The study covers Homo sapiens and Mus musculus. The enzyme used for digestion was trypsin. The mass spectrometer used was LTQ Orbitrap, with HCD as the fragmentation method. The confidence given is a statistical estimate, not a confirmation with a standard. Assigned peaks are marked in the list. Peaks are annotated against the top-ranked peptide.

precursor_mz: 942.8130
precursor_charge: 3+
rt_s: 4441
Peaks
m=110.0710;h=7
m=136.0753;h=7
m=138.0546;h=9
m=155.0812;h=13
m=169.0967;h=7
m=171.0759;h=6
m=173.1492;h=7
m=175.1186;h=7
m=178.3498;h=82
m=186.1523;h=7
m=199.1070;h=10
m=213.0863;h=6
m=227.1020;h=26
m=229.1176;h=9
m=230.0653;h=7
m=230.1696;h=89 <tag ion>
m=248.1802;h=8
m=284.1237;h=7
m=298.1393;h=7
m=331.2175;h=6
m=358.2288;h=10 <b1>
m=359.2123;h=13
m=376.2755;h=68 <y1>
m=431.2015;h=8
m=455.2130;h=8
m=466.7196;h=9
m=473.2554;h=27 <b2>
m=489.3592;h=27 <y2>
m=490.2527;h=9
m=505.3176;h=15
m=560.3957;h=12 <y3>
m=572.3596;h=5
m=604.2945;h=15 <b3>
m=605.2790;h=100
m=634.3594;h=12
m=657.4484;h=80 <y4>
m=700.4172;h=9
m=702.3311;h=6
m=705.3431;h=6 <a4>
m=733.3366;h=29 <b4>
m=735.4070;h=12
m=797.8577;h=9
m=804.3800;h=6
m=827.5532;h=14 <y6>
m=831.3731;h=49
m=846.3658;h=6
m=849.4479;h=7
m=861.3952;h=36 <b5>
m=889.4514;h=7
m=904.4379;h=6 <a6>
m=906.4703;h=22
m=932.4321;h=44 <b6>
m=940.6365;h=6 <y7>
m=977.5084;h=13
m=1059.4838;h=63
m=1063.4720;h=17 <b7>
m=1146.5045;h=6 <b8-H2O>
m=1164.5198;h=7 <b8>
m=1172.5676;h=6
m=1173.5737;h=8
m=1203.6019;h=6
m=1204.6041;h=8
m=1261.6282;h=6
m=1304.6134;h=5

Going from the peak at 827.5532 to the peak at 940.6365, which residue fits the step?
The residue matching the gap of 113.0833 is leucine or isoleucine (L/I), residue mass 113.0841.

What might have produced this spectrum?
[TMT6plex]-QDMEQAMTSSEM[Oxidation]ANSLGLPALK[TMT6plex] - 0.90

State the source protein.
ADP-ribosylation factor-like protein 1 (ARL1, P40616, Homo sapiens), residues 128 to 149.

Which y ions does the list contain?
y1, y2, y3, y4, y6 and y7.

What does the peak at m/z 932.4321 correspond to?
The signal at m/z 932.4321 corresponds to b6, namely the first 6 residues (QDMEQA), charge 1+.